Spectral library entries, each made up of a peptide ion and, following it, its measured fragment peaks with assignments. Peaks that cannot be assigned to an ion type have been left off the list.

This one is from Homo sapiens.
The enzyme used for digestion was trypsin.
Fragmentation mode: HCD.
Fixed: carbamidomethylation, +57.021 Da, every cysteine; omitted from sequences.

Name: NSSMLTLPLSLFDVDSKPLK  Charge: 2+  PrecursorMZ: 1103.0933
#1 129.10   8 <y1-H2O>
#2 147.11   8 <y1>
#3 183.15   18 <internal LP-CO>
#4 184.07   7 <b2-H2O>
#5 185.06   11 <b2-NH3>
#6 197.13   7 <internal LT-H2O>
#7 202.08   35 <b2>
#8 211.14   12 <internal LP>
#9 215.14   9 <internal LT>
#10 219.08   9 <internal SM>
#11 271.10   46 <b3-H2O>
#12 280.17   8 <internal PLS-H2O>
#13 289.11   12 <b3>
#14 298.18   8 <internal PLS>
#15 357.25   36 <y3>
#16 402.14   23 <b4-H2O>
#17 420.15   7 <b4>
#18 515.23   9 <b5-H2O>
#19 516.21   8 <b5-NH3>
#20 572.37   29 <y5>
#21 616.27   31 <b6-H2O>
#22 634.28   8 <b6>
#23 687.40   13 <y6>
#24 729.36   16 <b7-H2O>
#25 729.92   9 <y13^2>
#26 730.34   10 <b7-NH3>
#27 786.47   17 <y7>
#28 901.50   10 <y8>
#29 1048.56   14 <y9>
#30 1248.68   11 <y11>
#31 1440.82   8 <y13-H2O>
#32 1458.82   100 <y13>
#33 1571.91   11 <y14>
#34 1672.96   10 <y15>
P(correct): 99%

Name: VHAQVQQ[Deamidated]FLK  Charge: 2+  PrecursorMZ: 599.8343
#1 110.07   27 <imm(H)>
#2 120.08   29 <imm(F)>
#3 129.10   21 <y1-H2O>
#4 130.09   7 <y1-NH3>
#5 147.11   21 <y1>
#6 209.14   25 <a2>
#7 237.13   81 <b2>
#8 260.20   9 <y2>
#9 308.17   27 <b3>
#10 407.27   11 <y3>
#11 436.23   7 <b4>
#12 536.31   7 <y4>
#13 550.30   73 <y9^2>
#14 763.44   8 <y6>
#15 792.40   8 <b7>
#16 891.49   12 <y7>
#17 962.53   100 <y8>
P(correct): 90%
Other candidates: VHAQVQ[Deamidated]QFLK (confidence 5%)

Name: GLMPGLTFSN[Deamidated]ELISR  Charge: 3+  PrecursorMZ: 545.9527
#1 120.08   63 <imm(F)>
#2 143.12   47 <a2>
#3 155.08   40 <internal PG>
#4 171.11   28 <b2>
#5 175.12   16 <y1>
#6 217.08   7 <internal N[Deamidated]E-CO>
#7 221.13   24 <internal TF-CO>
#8 235.11   5 <internal FS>
#9 245.08   9 <internal N[Deamidated]E>
#10 245.13   7 <y2-NH3>
#11 249.12   7 <internal TF>
#12 262.15   33 <y2>
#13 268.17   31 <internal PGL>
#14 302.15   8 <b3>
#15 332.11   6 <internal SN[Deamidated]E>
#16 358.16   5 <internal N[Deamidated]EL>
#17 369.21   17 <internal PGLT>
#18 375.24   52 <y3>
#19 410.22   5 <y7^2>
#20 488.32   76 <y4>
#21 541.32   5 <a6>
#22 569.32   7 <b6>
#23 599.35   5 <y5-H2O>
#24 603.32   5 <internal PGLTFS>
#25 617.37   54 <y5>
#26 652.35   6 <b7-H2O>
#27 658.85   14 <y12-H2O^2>
#28 667.85   38 <y12^2>
#29 732.39   71 <y6>
#30 801.41   11 <y7-H2O>
#31 819.42   100 <y7>
#32 948.47   5 <y8-H2O>
#33 966.49   39 <y8>
#34 1049.53   7 <y9-H2O>
#35 1067.54   34 <y9>
#36 1180.63   6 <y10>
#37 1237.65   14 <y11>
P(correct): 99%